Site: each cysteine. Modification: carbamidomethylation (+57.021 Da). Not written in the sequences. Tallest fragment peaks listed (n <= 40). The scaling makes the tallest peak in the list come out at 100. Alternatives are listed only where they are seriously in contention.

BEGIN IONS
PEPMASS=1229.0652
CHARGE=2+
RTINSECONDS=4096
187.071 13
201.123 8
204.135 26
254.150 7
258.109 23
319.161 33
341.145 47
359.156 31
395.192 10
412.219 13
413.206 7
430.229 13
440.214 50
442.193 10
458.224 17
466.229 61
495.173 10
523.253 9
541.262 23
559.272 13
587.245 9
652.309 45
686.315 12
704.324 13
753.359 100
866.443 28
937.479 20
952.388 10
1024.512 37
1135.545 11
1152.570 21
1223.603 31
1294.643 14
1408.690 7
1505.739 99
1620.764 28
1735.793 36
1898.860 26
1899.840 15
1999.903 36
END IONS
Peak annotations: y2 at 204.135, y3 at 319.161, y4 at 466.229, y5 at 652.309, y6 at 753.359, y7 at 866.443, y8 at 937.479, y9 at 1024.512, y10 at 1152.570, y11 at 1223.603, y12 at 1294.643, y13 at 1408.690, y14 at 1505.739, y15 at 1620.764, y16 at 1735.793, y17 at 1898.860, y18 at 1999.903, b2 at 187.071, b3 at 258.109, b4 at 359.156, b5 at 458.224, b6 at 559.272, b9 at 952.388, y10-NH3 at 1135.545, b4-H2O at 341.145, b5-H2O at 440.214, b6-H2O at 541.262, b7-H2O at 704.324, a5 at 430.229, internal-TV at 201.123, internal-TYDD at 495.173
Candidate peptides:
1. GEATVTYDDPNAAQSAITWFDGK - 99%
Elemental formula: C108H157N27O39; Mass error: +1.1 ppm; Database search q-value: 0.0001; Protein match: RNA-binding protein cabeza (PSYICH_LOCUS2957, A0A9P0CGZ2); Taxon: Psylliodes chrysocephalus; Order not shown by the fragments: G1-E2, G22-K23

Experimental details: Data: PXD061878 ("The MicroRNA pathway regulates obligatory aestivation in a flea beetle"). Sample species: Psylliodes chrysocephalus. Experimental condition: material: whole body, adult females (pool of 4). The proteins had been digested by trypsin. The instrument was Q Exactive, and the fragmentation method was HCD.